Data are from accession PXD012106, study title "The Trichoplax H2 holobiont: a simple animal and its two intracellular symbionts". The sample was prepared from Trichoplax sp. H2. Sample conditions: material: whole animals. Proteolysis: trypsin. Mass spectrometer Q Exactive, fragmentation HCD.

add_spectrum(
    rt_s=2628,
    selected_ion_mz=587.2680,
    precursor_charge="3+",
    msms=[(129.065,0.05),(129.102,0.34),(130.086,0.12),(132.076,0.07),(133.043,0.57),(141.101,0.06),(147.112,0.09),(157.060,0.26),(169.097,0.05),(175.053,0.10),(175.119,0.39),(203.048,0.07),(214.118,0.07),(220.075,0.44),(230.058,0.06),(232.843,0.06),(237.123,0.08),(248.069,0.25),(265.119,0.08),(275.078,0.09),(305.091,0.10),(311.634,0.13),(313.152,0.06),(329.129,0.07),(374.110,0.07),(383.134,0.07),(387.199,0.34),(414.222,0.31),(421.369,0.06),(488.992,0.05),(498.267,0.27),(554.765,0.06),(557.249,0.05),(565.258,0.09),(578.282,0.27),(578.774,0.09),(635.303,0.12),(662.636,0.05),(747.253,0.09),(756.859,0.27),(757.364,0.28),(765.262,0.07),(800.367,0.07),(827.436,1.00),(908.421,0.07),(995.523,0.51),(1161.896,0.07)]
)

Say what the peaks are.
y7 = 827.44, a1 = 133.04, y9 = 995.52, a2 = 220.08, y1 = 175.12, y3 = 387.20, y7++ = 414.22, y14++ M+1 = 757.36, y9++ = 498.27, y10++ = 578.28, y14++ = 756.86, b2 = 248.07, y11++ = 635.30, b3 = 305.09, b7-H2O = 747.25, b4-H2O = 374.11, internal C(+57.02)PA = 329.13, internal VN = 214.12, b7 = 765.26, b2-H2O = 230.06, internal PTN = 313.15, internal PA-CO = 141.10, internal PA = 169.10

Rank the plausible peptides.
C(+57.02)SGSVNC(+57.02)PAPTNKPDR [0.99]

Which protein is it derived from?
ADAM10 endopeptidase (TRIADDRAFT_52298, B3RMA9, Trichoplax adhaerens), residues 467 to 482.